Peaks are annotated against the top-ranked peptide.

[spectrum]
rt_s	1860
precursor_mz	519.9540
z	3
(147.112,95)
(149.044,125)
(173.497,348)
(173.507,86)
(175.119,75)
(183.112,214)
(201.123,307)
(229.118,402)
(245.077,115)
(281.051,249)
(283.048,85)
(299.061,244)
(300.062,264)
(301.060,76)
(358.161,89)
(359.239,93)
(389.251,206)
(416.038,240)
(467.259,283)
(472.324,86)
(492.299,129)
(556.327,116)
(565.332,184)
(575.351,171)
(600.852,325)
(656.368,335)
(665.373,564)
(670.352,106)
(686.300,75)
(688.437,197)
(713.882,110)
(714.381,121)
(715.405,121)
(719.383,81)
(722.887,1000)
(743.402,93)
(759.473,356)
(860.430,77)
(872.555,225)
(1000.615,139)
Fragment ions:
m/z 147.112: y1
m/z 389.251: y4
m/z 575.351: y5
m/z 688.437: y6
m/z 759.473: y7
m/z 872.555: y8
m/z 1000.615: y9
m/z 565.332: y10²⁺
m/z 600.852: y11²⁺
m/z 665.373: y12²⁺
m/z 722.887: y13²⁺
m/z 229.118: b2
m/z 358.161: b3
m/z 686.300: b6
m/z 492.299: y9-NH3²⁺
m/z 556.327: y10-H2O²⁺
m/z 656.368: y12-H2O²⁺
m/z 713.882: y13-H2O²⁺
m/z 201.123: a2
m/z 245.077: DE internal
m/z 714.381: y13-H2O²⁺+i
Top hit: LDEAEQLALK(cm)GGKK (35%) or LDEAEQIALK(cm)GGKK (35%)
I/L variants: identical fragment masses.

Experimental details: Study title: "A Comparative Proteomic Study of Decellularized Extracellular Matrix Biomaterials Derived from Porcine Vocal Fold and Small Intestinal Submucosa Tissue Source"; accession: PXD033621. Source organism: Sus scrofa. Cleaved with trypsin. Instrument = Orbitrap Fusion.